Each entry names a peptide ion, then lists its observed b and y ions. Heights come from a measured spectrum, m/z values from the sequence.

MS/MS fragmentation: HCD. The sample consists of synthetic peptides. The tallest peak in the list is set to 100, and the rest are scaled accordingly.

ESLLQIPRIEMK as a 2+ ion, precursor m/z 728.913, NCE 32
147.113, 26 y1 / 217.082, 13 b2 / 278.153, 28 y2 / 330.166, 34 b3 / 407.196, 2 y3 / 443.250, 15 b4 / 507.792, 8 y8^2 / 564.334, 13 y9^2 / 571.309, 12 b5 / 590.340, 3 b10^2 /
620.876, 11 y10^2 / 664.392, 7 y11^2 / 676.381, 4 y5 / 773.434, 100 y6 / 886.518, 51 y7 / 1014.576, 68 y8 / 1050.631, 4 b9 / 1127.661, 30 y9 / 1179.673, 17 b10 / 1240.745, 5 y10 /
1310.714, 6 b11

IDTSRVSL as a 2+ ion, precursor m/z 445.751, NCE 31
132.102, 8 y1 / 219.134, 5 y2 / 229.118, 19 b2 / 380.203, 2 b7^2 / 474.303, 3 y4 / 561.336, 12 y5 / 573.299, 5 b5 / 662.383, 83 y6 / 672.367, 2 b6 / 759.400, 25 b7 /
777.410, 100 y7

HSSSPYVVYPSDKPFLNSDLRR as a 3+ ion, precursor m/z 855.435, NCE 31
175.119, 56 y1 / 225.098, 90 b2 / 312.130, 10 b3 / 399.162, 19 b4 / 429.211, 6 b8^2 / 444.304, 24 y3 / 559.309, 27 y9^2 / 623.357, 100 y10^2 / 659.278, 13 b6 / 758.347, 17 b7 /
772.913, 37 y13^2 / 846.407, 23 b15^2 / 854.444, 28 y14^2 / 857.415, 9 b8 / 903.979, 21 y15^2 / 953.513, 13 y16^2 / 1020.479, 13 b9 / 1035.044, 9 y17^2 / 1083.571, 73 y18^2 / 1117.611, 12 y9 /
1127.087, 18 y19^2 / 1170.603, 54 y20^2 / 1214.119, 49 y21^2 / 1245.706, 31 y10 / 1544.818, 10 y13

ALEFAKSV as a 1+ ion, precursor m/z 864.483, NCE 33
185.128, 78 b2 / 314.171, 100 b3 / 333.213, 59 y3 / 404.250, 18 y4 / 461.239, 35 b4 / 532.277, 16 b5 / 680.361, 9 y6 / 747.404, 34 b7

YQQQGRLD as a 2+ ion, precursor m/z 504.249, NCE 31
134.045, 3 y1 / 247.129, 4 y2 / 292.129, 52 b2 / 358.688, 3 y6^2 / 381.188, 5 b6^2 / 403.230, 2 y3 / 420.188, 6 b3 / 422.717, 7 y7^2 / 437.730, 1 b7^2 / 460.251, 33 y4 /
548.246, 1 b4 / 588.310, 35 y5 / 716.369, 100 y6 / 761.369, 4 b6 / 844.427, 10 y7

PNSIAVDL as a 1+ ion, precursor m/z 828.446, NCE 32
212.103, 46 b2 / 247.129, 4 y2 / 299.135, 100 b3 / 412.219, 28 b4 / 483.256, 45 b5 / 582.325, 23 b6 / 697.352, 14 b7

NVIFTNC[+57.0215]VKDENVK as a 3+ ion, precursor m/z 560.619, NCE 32
147.113, 28 y1 / 214.119, 78 b2 / 246.181, 10 y2 / 327.203, 14 b3 / 360.224, 8 y3 / 489.267, 15 y4 / 496.247, 8 y8^2 / 553.269, 24 y9^2 / 603.793, 66 y10^2 / 604.294, 48 y5 /
660.816, 1 b11^2 / 677.327, 100 y11^2 / 732.389, 21 y6 / 733.869, 79 y12^2 / 783.403, 1 y13^2 / 831.457, 11 y7 / 991.488, 8 y8 / 1105.531, 11 y9 / 1206.578, 15 y10 / 1320.625, 2 b11 /
1353.647, 1 y11

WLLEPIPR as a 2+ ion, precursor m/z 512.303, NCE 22
241.658, 1 y4^2 / 272.172, 62 y2 / 300.171, 68 b2 / 362.721, 3 y6^2 / 413.255, 15 b3 / 482.309, 64 y4 / 542.297, 19 b4 / 611.351, 30 y5 / 724.435, 100 y6 / 752.434, 2 b6 /
837.519, 9 y7

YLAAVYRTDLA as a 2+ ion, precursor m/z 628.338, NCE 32
203.139, 3 y2 / 277.155, 44 b2 / 348.192, 20 b3 / 419.229, 8 b4 / 575.315, 5 y5 / 738.378, 30 y6 / 837.446, 26 y7 / 908.484, 36 y8 / 979.521, 100 y9 / 1053.536, 7 b9 /
1092.605, 7 y10

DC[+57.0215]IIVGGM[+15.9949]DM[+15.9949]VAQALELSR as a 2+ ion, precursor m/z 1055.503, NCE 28
175.119, 7 y1 / 262.151, 18 y2 / 276.065, 39 b2 / 375.235, 21 y3 / 389.149, 100 b3 / 502.233, 70 b4 / 504.278, 26 y4 / 601.301, 22 b5 / 617.362, 15 y5 / 658.323, 5 b6 /
688.399, 22 y6 / 715.344, 3 b7 / 755.355, 8 y14^2 / 804.890, 25 y15^2 / 816.457, 19 y7 / 861.432, 19 y16^2 / 862.380, 4 b8 / 887.495, 28 y8 / 917.974, 4 y17^2 / 986.563, 9 y9 /
1124.442, 3 b10 / 1133.598, 6 y10 / 1223.510, 4 b11 / 1248.625, 9 y11 / 1395.661, 4 y12 / 1422.606, 2 b13 / 1452.682, 13 y13 / 1493.643, 2 b14 / 1509.704, 52 y14 / 1608.772, 17 y15 /
1721.856, 2 y16

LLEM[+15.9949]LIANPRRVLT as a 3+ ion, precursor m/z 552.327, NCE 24
227.175, 19 b2 / 356.218, 3 b3 / 428.262, 3 y7^2 / 463.780, 9 y8^2 / 503.253, 2 b4 / 520.322, 11 y9^2 / 576.864, 15 y10^2 / 616.337, 1 b5 / 650.382, 21 y11^2 / 714.903, 100 y12^2 /
771.445, 17 y13^2

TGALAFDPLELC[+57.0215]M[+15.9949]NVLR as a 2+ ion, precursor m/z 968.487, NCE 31
159.076, 20 b2 / 175.119, 9 y1 / 230.114, 100 b3 / 288.203, 10 y2 / 343.198, 32 b4 / 387.271, 2 y3 / 414.235, 38 b5 / 501.314, 5 y4 / 561.303, 10 b6 / 630.826, 20 y10^2 /
648.350, 6 y5 / 676.330, 13 b7 / 688.339, 2 y11^2 / 808.380, 17 y6 / 886.467, 2 b9 / 921.464, 21 y7 / 1015.509, 2 b10 / 1050.507, 15 y8 / 1163.591, 6 y9 / 1260.644, 84 y10 /
1375.671, 28 y11 / 1522.739, 17 y12 / 1593.776, 6 y13

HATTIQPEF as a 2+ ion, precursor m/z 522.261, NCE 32
166.086, 78 y1 / 209.103, 45 b2 / 262.645, 5 b5^2 / 295.129, 11 y2 / 310.151, 15 b3 / 326.674, 8 b6^2 / 392.182, 95 y3 / 411.199, 40 b4 / 524.283, 61 b5 / 652.341, 100 b6 /
878.437, 9 b8